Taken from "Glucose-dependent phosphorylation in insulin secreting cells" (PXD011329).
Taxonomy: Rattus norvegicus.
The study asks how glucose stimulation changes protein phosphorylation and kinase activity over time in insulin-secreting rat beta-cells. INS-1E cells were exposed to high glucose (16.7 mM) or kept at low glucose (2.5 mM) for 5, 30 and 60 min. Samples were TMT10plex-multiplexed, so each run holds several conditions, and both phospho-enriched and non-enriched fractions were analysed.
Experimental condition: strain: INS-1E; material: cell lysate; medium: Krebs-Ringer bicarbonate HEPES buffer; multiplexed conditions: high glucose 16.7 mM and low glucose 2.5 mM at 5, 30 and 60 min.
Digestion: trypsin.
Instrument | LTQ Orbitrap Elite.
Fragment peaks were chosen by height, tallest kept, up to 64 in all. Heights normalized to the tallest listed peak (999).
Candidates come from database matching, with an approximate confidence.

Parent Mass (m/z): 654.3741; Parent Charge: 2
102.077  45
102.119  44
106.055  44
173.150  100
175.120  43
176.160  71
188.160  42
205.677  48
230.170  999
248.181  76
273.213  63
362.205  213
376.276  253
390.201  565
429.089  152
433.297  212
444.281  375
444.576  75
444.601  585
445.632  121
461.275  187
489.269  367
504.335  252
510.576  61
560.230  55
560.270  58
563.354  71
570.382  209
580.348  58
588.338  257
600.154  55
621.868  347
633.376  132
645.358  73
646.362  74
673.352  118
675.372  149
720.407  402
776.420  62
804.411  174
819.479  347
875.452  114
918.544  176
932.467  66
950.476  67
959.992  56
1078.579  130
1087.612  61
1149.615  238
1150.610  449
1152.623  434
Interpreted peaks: intact tag = 230.17; a1 = 362.21; y1 = 376.28; b1 = 390.20; y2 = 433.30; a2 = 461.28; b2 = 489.27; y3 = 504.34; b3 = 588.34; y4 = 633.38; b4 = 675.37; y5 = 720.41; a5 = 776.42; b5 = 804.41; y6 = 819.48; b6 = 875.45; y7 = 918.54; b7 = 932.47
Candidate sequences:
- (tmt)-C(cam)VVSEAGK(tmt) (99%)
Error: +1.2 ppm | Explained intensity: 52% | Bond coverage: 7 of 7 | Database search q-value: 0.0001 | Source protein: Protein phosphatase 1G (Ppm1g, F1LNI5) | Order not fixed by the main ion series: none